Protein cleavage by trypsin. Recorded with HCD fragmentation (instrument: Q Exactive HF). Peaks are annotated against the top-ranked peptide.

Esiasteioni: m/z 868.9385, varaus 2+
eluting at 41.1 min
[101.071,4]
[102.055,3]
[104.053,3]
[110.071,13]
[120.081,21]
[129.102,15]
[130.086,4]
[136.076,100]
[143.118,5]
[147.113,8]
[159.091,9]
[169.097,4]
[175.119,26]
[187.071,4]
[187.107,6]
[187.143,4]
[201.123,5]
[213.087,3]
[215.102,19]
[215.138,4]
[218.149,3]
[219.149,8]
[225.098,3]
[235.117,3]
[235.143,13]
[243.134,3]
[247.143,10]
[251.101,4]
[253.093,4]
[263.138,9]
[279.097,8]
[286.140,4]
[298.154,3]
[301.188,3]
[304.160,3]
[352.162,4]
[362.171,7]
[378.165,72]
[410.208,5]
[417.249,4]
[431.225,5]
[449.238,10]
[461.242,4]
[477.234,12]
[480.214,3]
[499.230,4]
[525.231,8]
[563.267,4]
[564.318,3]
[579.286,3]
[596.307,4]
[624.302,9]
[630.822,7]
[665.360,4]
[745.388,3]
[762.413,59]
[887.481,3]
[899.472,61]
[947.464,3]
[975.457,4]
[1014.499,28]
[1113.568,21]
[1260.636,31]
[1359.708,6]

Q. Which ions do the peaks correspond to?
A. y1 +R at 175.119, y2 +E at 304.160, y3 +L at 417.249, y4 +F at 564.318, y5 +T at 665.360, y6 +P at 762.413, y7 +H at 899.472, y8 +D at 1014.499, y9 +V at 1113.568, y10 +F at 1260.636, y10++ at 630.822, y11 +V at 1359.708, b2 +VD at 215.102, b3 +Y at 378.165, b4 +V at 477.234, b5 +F at 624.302, b8 +VDH at 975.457, y6-NH3 at 745.388, a2 at 187.107, a4 at 449.238, a5 at 596.307, a8 at 947.464, int. LE-CO at 215.138, int. VF-CO at 219.149, int. DH-CO at 225.098, int. HP at 235.117, int. YV-CO at 235.143, int. LE at 243.134, int. VF at 247.143, int. DY-CO at 251.101, int. DH at 253.093, int. YV at 263.138, int. DY at 279.097, int. VDH at 352.162, int. FVD at 362.171, int. YVF at 410.208, int. VFVD at 461.242, int. FVDH at 499.230, int. DYVF at 525.231, imm E at 102.055, imm H at 110.071, imm F at 120.081, imm Y at 136.076

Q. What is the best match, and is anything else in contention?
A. VDYVFVDHPTFLER
Confidence in the match: 99%
Other possibilities: nothing close